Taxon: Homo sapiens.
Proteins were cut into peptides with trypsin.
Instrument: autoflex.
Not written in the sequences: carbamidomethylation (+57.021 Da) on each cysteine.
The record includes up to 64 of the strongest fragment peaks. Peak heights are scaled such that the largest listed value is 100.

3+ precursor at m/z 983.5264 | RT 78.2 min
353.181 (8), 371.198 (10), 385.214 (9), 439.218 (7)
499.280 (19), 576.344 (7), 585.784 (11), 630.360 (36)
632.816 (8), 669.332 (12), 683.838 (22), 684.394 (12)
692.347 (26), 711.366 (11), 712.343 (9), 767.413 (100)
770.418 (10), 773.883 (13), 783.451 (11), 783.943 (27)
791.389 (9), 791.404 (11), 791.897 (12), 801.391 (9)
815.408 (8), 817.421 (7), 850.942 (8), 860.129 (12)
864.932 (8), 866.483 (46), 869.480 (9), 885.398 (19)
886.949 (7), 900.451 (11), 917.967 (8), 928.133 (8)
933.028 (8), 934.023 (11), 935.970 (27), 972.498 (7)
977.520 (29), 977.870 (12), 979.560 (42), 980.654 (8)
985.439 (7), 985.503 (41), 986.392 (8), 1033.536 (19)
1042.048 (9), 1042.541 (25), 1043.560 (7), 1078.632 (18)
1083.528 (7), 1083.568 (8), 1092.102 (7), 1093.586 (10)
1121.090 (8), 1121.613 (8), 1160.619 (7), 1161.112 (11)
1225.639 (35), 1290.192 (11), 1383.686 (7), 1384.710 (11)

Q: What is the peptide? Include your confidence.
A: ELQKPDSFHSLTPTFAAVLVHIDNLR, firm

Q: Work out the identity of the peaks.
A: 767.413 = y6, 866.483 = y7, 979.560 = y8, 985.503 = b18²⁺, 630.360 = y5, 1225.639 = y22²⁺, 977.520 = prec-H2O³⁺, 935.970 = b17²⁺, 692.347 = b12²⁺, 683.838 = b12-NH3²⁺, 499.280 = b4, 1033.536 = b19-NH3²⁺, 1078.632 = y9, 860.129 = y23³⁺, 684.394 = y12²⁺, 900.451 = b16²⁺, 934.023 = y17²⁺, 783.451 = y14²⁺, 711.366 = b6, 791.404 = b14²⁺, 371.198 = b3, 385.214 = y3-NH3, 1042.048 = b19²⁺, 864.932 = b15²⁺, 632.816 = b11-H2O²⁺, 353.181 = b3-H2O, 1383.686 = b12